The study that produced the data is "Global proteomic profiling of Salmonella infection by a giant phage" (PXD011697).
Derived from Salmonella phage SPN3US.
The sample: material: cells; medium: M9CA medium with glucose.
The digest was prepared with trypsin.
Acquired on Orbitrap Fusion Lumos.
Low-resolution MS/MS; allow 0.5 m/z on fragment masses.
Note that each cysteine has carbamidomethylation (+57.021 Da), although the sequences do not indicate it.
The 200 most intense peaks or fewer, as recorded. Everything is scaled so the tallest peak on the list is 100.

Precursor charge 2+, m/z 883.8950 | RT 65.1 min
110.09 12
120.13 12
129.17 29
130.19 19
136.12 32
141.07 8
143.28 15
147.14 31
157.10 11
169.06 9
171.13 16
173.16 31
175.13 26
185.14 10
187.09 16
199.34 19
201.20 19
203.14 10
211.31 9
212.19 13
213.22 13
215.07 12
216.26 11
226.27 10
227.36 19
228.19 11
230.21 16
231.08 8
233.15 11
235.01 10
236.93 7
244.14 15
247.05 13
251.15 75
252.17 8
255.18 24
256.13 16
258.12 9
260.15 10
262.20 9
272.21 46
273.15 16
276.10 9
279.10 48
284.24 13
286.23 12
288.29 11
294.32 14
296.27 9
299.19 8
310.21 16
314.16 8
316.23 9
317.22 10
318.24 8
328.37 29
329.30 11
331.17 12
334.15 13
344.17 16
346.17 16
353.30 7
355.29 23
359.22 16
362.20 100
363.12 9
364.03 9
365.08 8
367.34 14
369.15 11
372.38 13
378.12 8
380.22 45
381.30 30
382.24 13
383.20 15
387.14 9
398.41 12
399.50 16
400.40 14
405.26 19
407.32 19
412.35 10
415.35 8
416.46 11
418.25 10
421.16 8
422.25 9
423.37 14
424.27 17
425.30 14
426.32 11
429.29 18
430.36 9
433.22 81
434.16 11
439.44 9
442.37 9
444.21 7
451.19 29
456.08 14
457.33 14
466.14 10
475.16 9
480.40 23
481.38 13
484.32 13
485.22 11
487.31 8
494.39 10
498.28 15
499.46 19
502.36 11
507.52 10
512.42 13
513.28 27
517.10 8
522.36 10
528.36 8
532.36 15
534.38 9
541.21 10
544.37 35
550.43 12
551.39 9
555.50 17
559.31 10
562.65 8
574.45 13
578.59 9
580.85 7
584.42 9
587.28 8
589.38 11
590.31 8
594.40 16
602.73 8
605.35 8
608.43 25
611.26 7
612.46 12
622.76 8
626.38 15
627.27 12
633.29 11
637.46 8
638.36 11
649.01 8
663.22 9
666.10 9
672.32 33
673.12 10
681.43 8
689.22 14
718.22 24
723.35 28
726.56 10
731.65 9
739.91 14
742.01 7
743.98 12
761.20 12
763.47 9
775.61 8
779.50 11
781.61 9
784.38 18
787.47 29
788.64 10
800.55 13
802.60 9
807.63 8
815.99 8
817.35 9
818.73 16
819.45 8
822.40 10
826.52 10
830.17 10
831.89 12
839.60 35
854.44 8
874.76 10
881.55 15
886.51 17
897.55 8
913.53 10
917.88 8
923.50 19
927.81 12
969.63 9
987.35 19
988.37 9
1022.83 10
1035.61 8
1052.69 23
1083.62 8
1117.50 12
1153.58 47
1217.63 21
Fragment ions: 147.14: y1 +K, 544.37: y4 +YSM(ox), 672.32: y6 +GA, 787.47: y7 +D, 886.51: y8 +V, 1217.63: y11 +TET, 279.10: b2 +DY, 380.22: b3 +T, 451.19: b4 +A, 129.17: y1-H2O, 362.20: b3-H2O, 433.22: b4-H2O, 633.29: b6-H2O, 251.15: a2, 136.12: imm Y, 363.12: b3-H2O+i, 434.16: b4-H2O+i, 788.64: y7+i
Best candidate: DYTAVTETVDGAYSM(ox)K
Est. probability: 99%
Modified residues: oxidation on M15
Molecular formula: C75H115N17O30S
Mass error: +2.1 ppm
Bond coverage: 9 of 15
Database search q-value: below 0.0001
Organism: Salmonella phage